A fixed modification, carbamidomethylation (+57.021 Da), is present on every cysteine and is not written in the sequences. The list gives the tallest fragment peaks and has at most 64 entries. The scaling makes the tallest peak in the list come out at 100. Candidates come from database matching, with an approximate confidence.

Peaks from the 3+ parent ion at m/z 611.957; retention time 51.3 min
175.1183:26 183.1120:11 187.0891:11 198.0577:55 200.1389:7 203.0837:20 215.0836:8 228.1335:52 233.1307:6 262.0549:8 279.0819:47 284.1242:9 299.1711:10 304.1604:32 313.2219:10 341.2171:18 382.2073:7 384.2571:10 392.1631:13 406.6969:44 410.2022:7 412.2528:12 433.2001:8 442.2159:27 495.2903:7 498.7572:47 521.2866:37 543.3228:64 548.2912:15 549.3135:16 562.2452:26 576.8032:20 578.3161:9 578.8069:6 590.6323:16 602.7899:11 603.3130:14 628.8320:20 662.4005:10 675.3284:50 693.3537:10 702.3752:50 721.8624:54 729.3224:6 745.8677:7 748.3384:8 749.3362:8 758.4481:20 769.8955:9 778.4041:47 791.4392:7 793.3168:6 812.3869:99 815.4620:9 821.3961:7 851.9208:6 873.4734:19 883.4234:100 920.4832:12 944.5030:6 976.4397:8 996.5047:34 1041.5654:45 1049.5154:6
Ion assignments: 175.12 (y1 +R) | 543.32 (y5) | 758.45 (y7 +SK) | 873.47 (y8 +D) | 1041.57 (y10 +PA) | 521.29 (y10 2+) | 628.83 (y12 2+ +TN) | 693.35 (y13 2+ +E) | 721.86 (y14 2+ +G) | 778.40 (y15 2+ +L) | 851.92 (y16 2+ +M[Oxidation]) | 279.08 (b2 +MM[Oxidation]) | 392.16 (b3 +L) | 793.32 (b7) | 769.90 (y15-NH3 2+) | 215.08 (b2-CH4SO) | 729.32 (b7-CH4SO) | 590.63 (precursor-CH4SO 3+) | 284.12 (int. PAD)
What it could be:
#1 MM[Oxidation]LGETNPADSKPGTIR [more likely than not]
#2 M[Oxidation]MLGETNPADSKPGTIR [less likely]
Probably co-isolated: AGVLAHLEEER, 2+, precursor 612.32. Ions: 228.13 (b3) | 304.16 (y2) | 341.22 (b4) | 412.25 (b5) | 433.20 (y3) | 549.31 (b6) | 562.25 (y4) | 662.40 (b7) | 675.33 (y5) | 791.44 (b8) | 812.39 (y6) | 883.42 (y7) | 920.48 (b9) | 996.50 (y8) | 1049.52 (b10)

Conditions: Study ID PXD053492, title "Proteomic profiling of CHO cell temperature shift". Sample source (organism): Cricetulus griseus. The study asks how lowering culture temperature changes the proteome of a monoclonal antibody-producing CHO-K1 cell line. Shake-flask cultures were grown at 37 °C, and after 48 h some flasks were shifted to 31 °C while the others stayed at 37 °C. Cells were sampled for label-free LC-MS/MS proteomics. Recorded for this sample: strain: CHO-K1 (monoclonal antibody producing); material: cells; medium: SFM-II; treatment: temperature shift to 31 °C. Protease: trypsin. The spectra come from Orbitrap Eclipse, and fragmentation was by HCD.